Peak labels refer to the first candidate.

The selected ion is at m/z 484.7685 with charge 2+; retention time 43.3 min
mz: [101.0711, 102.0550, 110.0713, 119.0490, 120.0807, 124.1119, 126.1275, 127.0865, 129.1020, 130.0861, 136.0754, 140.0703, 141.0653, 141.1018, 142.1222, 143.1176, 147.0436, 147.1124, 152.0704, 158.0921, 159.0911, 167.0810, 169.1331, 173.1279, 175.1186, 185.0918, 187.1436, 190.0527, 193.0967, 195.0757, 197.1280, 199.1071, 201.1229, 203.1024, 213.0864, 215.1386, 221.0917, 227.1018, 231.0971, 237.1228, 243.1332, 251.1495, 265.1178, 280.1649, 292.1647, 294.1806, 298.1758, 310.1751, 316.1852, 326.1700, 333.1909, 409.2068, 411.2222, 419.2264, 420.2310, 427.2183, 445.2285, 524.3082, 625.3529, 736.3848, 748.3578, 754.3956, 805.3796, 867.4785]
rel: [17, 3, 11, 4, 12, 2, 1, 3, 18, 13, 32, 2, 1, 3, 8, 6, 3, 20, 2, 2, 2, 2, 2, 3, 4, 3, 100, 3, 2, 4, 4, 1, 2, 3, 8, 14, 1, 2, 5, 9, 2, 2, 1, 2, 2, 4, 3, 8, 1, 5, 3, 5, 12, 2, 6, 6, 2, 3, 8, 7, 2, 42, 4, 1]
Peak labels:
  147.1124 y1 +K
  310.1751 y2 +Y
  411.2222 y3 +T
  524.3082 y4 +I
  625.3529 y5 +T
  754.3956 y6 +E
  867.4785 y7 +I
  215.1386 b2 +TI
  445.2285 b4 +ET
  129.1020 y1-H2O
  130.0861 y1-NH3
  292.1647 y2-H2O
  736.3848 y6-H2O
  197.1280 b2-H2O
  326.1700 b3-H2O
  427.2183 b4-H2O
  187.1436 a2
  316.1852 a3
  203.1024 internal ET-CO
  213.0864 internal ET-H2O
  231.0971 internal ET
  237.1228 internal TY-CO
  243.1332 internal IE
  265.1178 internal TY
  102.0550 immonium E
  136.0754 immonium Y
Best match: TIETITYK - 99%
Modified residues: none | Precursor mass error: -0.2 ppm | Intensity explained: 71% | Bonds covered: 7 of 7

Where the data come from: Sample species: Brugia malayi. Conditions of this sample: material: microfilariae; time: microfilariae; treatment: PNGase F deglycosylation in 18O water; extract: total tryptic peptides (no enrichment). Cleavage enzyme: trypsin. Instrument and fragmentation method: Q Exactive, HCD.